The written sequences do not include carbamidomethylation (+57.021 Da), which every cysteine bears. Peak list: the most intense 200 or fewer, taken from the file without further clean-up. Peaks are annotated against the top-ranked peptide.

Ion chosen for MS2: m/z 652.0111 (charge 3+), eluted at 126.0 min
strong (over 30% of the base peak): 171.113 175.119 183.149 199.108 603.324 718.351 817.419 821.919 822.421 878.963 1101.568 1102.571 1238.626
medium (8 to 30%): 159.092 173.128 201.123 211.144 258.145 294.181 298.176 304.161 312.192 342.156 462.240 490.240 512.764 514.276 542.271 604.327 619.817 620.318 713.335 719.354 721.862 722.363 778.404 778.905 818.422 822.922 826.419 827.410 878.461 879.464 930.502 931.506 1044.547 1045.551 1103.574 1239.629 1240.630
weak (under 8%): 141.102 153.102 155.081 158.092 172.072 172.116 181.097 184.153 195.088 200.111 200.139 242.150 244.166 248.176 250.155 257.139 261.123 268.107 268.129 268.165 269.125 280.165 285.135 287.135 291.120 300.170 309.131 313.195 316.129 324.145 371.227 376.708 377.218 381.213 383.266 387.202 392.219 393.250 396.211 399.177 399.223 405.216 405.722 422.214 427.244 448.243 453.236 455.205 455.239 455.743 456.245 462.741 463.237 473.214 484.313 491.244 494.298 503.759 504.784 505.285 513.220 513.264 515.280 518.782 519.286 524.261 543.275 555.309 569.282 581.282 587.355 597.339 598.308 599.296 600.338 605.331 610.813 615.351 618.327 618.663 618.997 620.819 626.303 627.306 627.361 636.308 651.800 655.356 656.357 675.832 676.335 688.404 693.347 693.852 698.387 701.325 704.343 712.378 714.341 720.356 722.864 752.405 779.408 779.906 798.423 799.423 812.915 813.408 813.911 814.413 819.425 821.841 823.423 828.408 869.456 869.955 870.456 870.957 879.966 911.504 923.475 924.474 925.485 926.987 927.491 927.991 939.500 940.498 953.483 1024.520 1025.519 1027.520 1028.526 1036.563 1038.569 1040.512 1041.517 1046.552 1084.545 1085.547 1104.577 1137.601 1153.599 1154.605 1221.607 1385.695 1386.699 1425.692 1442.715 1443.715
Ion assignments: [(175.119, "y1"), (304.161, "y2"), (490.240, "y3"), (603.324, "y4"), (718.351, "y5"), (817.419, "y6"), (930.502, "y7"), (1044.547, "y8"), (1101.568, "y9"), (1238.626, "y10"), (619.817, "y10++"), (1385.695, "y11"), (693.347, "y11++"), (1442.715, "y12"), (721.862, "y12++"), (778.404, "y13++"), (821.919, "y14++"), (878.461, "y15++"), (926.987, "y16++"), (618.327, "y16+++"), (199.108, "b2"), (312.192, "b3"), (399.223, "b4"), (1024.520, "b10"), (512.764, "b10++"), (1137.601, "b11"), (158.092, "y1-NH3"), (287.135, "y2-NH3"), (473.214, "y3-NH3"), (701.325, "y5-NH3"), (1027.520, "y8-NH3"), (1084.545, "y9-NH3"), (1221.607, "y10-NH3"), (610.813, "y10-H2O++"), (1425.692, "y12-NH3"), (812.915, "y14-H2O++"), (813.408, "y14-NH3++"), (869.456, "y15-H2O++"), (869.955, "y15-NH3++"), (181.097, "b2-H2O"), (294.181, "b3-H2O"), (381.213, "b4-H2O"), (494.298, "b5-H2O"), (698.387, "b7-H2O"), (503.759, "b10-H2O++"), (171.113, "a2"), (371.227, "a4"), (172.072, "int GN"), (173.128, "int LS-CO"), (183.149, "int PL-CO"), (195.088, "int HG"), (201.123, "int LS"), (211.144, "int PL"), (257.139, "int FH-CO"), (258.145, "int SLG"), (280.165, "int PLS-H2O"), (285.135, "int FH"), (298.176, "int PLS"), (300.170, "int LW"), (309.131, "int HGN"), (316.129, "int WE"), (342.156, "int GFH"), (399.177, "int GFHG"), (422.214, "int HGNI"), (455.239, "int LGFH"), (615.351, "int PLSLGF"), (159.092, "imm W"), (172.116, "a2 13C"), (184.153, "int PL-CO 13C"), (200.111, "b2 13C"), (313.195, "b3 13C"), (491.244, "y3 13C"), (513.264, "b10++ 13C"), (604.327, "y4 13C"), (605.331, "y4 13C2"), (618.663, "y16+++ 13C"), (618.997, "y16+++ 13C2"), (620.318, "y10++ 13C"), (620.819, "y10++ 13C2"), (693.852, "y11++ 13C"), (719.354, "y5 13C"), (720.356, "y5 13C2"), (722.363, "y12++ 13C"), (722.864, "y12++ 13C2"), (778.905, "y13++ 13C"), (779.408, "y13++ 13C2"), (779.906, "y13++ 13C3"), (813.911, "y14-NH3++ 13C"), (814.413, "y14-NH3++ 13C2"), (818.422, "y6 13C"), (819.425, "y6 13C2"), (822.421, "y14++ 13C"), (822.922, "y14++ 13C2"), (823.423, "y14++ 13C3"), (870.456, "y15-NH3++ 13C"), (870.957, "y15-NH3++ 13C2"), (878.963, "y15++ 13C"), (879.464, "y15++ 13C2"), (879.966, "y15++ 13C3"), (927.491, "y16++ 13C"), (927.991, "y16++ 13C2"), (931.506, "y7 13C"), (1025.519, "b10 13C"), (1028.526, "y8-NH3 13C"), (1045.551, "y8 13C"), (1046.552, "y8 13C2"), (1085.547, "y9-NH3 13C"), (1102.571, "y9 13C"), (1103.574, "y9 13C2"), (1104.577, "y9 13C3"), (1239.629, "y10 13C"), (1240.630, "y10 13C2"), (1386.699, "y11 13C"), (1443.715, "y12 13C")]
Proposed peptide: TPLSLGFHGNIVDLWER [0.99]
Monoisotopic mass: 1953.0108 Da
Mass error: +0.3 ppm
Explained intensity: 81%
Residues the ladder does not order: none

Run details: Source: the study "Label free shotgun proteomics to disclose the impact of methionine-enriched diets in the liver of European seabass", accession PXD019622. The material is from Dicentrarchus labrax. Experimental condition: material: liver; time: 85 days of feeding. Cleavage enzyme: trypsin. Recorded on Q Exactive.